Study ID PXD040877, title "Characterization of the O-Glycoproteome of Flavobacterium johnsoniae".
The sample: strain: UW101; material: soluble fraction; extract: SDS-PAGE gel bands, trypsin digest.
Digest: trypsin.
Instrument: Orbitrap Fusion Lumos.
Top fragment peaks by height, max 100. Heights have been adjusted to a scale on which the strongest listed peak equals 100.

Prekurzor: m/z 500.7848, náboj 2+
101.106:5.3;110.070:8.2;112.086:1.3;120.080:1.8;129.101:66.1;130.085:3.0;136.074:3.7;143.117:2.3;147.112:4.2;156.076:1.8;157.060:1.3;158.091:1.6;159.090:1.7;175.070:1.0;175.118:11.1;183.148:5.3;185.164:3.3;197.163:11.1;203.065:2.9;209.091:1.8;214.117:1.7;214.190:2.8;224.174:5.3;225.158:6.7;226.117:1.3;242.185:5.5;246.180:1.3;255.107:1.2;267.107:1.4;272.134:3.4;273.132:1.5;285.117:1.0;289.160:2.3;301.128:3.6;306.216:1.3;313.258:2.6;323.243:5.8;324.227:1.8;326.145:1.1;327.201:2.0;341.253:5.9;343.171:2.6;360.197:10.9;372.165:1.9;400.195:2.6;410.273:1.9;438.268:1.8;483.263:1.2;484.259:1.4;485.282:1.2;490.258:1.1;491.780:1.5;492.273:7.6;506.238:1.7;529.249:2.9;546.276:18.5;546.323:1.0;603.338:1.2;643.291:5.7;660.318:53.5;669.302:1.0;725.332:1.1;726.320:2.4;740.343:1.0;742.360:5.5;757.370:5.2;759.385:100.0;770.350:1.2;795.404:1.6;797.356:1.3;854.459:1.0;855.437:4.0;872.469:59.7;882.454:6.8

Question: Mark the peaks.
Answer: 101.11 = a(1)+; 112.09 = immonium R-NH3; 158.09 = y(1)-NH3+; 159.09 = immonium W; 175.12 = y(1)+; 214.12 = int. VN; 214.19 = a(2)+; 224.17 = b(2)-H2O+; 225.16 = b(2)-NH3+; 242.19 = b(2)+; 272.13 = y(2)-NH3+; 273.13 = int. NW-CO; 289.16 = y(2)+; 301.13 = int. NW; 313.26 = a(3)+; 323.24 = b(3)-H2O+; 324.23 = b(3)-NH3+; 327.20 = int. LVN; 341.25 = b(3)+; 343.17 = y(3)-NH3+; 360.20 = y(3)+; 372.17 = int. NWA; 400.20 = int. VNW; 438.27 = b(4)-NH3+; 491.78 = p-H2O++; 492.27 = p-NH3++; 529.25 = y(4)-NH3+; 546.28 = y(4)+; 643.29 = y(5)-NH3+; 660.32 = y(5)+; 742.36 = y(6)-NH3+; 759.39 = y(6)+; 855.44 = y(7)-NH3+; 872.47 = y(7)+

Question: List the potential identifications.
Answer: KLVNWANR
Posterior probability: 99%

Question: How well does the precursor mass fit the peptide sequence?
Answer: Theoretical m/z = 500.7880, thus error = -6.3 ppm.

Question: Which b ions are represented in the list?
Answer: b2 and b3.

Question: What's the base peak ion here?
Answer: mz=759.385; ion=y(6)+; description=the last 6 residues (VNWANR), charge 1+